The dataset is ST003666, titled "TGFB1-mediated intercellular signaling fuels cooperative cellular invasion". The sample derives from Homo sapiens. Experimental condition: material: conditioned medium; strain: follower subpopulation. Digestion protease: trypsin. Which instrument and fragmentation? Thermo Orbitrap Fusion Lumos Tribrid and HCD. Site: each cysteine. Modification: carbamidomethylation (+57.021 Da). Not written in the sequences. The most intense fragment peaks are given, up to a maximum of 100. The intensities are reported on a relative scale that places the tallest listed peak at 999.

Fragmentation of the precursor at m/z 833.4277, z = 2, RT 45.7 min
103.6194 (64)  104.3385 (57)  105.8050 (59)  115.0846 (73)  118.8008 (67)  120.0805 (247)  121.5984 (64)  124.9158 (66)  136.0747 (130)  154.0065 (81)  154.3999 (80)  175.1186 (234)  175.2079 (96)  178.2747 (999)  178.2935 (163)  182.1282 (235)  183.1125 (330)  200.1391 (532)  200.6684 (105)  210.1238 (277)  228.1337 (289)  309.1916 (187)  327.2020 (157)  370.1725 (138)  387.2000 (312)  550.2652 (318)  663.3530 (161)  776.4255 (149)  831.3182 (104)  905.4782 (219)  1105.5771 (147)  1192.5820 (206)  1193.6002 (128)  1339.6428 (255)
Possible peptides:
* QVVFSAEELIYPDR, 0.99
Error: -0.1 ppm
Intensity explained: 57%
Bonds covered: 9 of 13
Protein: Procollagen-lysine,2-oxoglutarate 5-dioxygenase 1 (PLOD1, Q02809)
Location: 123-136
Taxon: Homo sapiens
Observed mass: 1664.841 Da
Specificity: one end was not made by the enzyme
Order taken from the database: Q1-V2, S5-E7, P12-D13
Labelled peaks: 120.0805 imm(F) | 136.0747 imm(Y) | 175.1186 y1 | 200.1391 a2 | 210.1238 b2-H2O | 228.1337 b2 | 309.1916 b3-H2O | 327.2020 b3 | 370.1725 y3-NH3 | 387.2000 y3 | 550.2652 y4 | 663.3530 y5 | 776.4255 y6 | 905.4782 y7 | 1192.5820 y10 | 1339.6428 y11